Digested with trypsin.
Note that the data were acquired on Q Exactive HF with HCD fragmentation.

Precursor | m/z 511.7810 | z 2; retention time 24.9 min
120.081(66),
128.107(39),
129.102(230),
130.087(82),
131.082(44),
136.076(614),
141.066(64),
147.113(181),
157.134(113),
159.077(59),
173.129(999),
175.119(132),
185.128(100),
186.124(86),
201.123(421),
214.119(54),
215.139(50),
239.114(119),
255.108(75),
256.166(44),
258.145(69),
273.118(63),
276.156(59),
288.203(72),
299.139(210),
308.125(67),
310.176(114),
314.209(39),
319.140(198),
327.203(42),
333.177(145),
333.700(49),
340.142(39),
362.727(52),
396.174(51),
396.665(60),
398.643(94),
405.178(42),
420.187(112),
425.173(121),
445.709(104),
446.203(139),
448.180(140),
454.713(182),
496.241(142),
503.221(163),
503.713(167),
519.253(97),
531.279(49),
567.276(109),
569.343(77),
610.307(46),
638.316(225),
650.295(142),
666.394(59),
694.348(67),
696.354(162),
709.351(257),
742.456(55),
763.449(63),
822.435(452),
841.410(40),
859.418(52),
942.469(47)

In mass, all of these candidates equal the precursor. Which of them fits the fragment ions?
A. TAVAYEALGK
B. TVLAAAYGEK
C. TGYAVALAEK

B. Matched b and y ions by option: 1 for A, 10 for B and 3 for C.

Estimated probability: 0.99
Interpreted peaks:
173.13,a2
136.08,imm Y
822.44,y8
201.12,b2
709.35,y7
129.10,y1-H2O
638.32,y6
147.11,y1
333.18,y3
496.24,y4
157.13,LA-CO internal
567.28,y5
185.13,LA internal
130.09,y1-NH3
258.15,y2-H2O
276.16,y2
214.12,AAA internal
256.17,LAA internal
327.20,LAAA internal
314.21,b3